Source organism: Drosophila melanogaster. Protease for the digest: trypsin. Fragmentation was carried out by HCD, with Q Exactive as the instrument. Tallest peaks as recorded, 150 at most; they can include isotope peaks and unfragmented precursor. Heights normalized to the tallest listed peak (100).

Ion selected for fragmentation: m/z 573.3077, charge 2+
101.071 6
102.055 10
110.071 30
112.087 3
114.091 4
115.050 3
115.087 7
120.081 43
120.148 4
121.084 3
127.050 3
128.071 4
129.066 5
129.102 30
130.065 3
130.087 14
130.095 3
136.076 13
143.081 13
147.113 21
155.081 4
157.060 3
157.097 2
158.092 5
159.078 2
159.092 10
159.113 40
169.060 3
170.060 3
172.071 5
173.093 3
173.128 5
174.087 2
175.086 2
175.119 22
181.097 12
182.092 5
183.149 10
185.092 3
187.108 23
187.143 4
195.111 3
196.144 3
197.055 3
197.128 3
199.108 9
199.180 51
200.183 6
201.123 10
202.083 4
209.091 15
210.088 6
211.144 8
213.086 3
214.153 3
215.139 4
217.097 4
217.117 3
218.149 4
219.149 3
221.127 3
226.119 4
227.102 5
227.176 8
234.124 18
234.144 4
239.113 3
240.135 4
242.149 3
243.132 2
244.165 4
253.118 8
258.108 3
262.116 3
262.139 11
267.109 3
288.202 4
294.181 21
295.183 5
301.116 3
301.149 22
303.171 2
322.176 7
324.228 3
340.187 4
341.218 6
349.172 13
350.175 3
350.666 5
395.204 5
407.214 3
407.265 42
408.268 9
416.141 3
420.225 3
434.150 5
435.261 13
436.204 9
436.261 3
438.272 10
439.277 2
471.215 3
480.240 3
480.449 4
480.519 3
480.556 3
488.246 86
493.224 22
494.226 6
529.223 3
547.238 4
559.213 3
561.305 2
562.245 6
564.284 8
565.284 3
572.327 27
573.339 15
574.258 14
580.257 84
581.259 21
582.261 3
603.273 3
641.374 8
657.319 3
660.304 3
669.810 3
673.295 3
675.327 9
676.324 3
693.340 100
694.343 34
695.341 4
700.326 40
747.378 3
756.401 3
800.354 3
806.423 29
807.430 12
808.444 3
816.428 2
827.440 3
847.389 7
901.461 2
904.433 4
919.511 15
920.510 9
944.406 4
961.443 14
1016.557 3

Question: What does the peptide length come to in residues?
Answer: 11 residues in total.

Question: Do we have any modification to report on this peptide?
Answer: No, there is none to report.

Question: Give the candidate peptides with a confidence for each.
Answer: EPLILSGSSDK - secure, 99%

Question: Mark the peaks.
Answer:
a1: 102.06
y1-H2O: 129.10
y1-NH3: 130.09
y1: 147.11
a2: 199.11
b2-H2O: 209.09
b2: 227.10
y2: 262.14
b3-H2O: 322.18
internal PLI: 324.23
b3: 340.19
y3: 349.17
y3 isotope: 350.18
y8-NH3++: 395.20
b4-H2O: 435.26
y4: 436.20
b4-H2O isotope: 436.26
y5: 493.22
y5 isotope: 494.23
y6-H2O: 562.25
y6: 580.26
y6 isotope: 581.26
y6 2nd isotope: 582.26
y7-H2O: 675.33
y7-H2O isotope: 676.32
y7: 693.34
y7 isotope: 694.34
y7 2nd isotope: 695.34
y8: 806.42
y8 isotope: 807.43
y9: 919.51
y9 isotope: 920.51
y10: 1016.56

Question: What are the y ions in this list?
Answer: y1, y2, y3, y4, y5, y6, y7, y8, y9 and y10.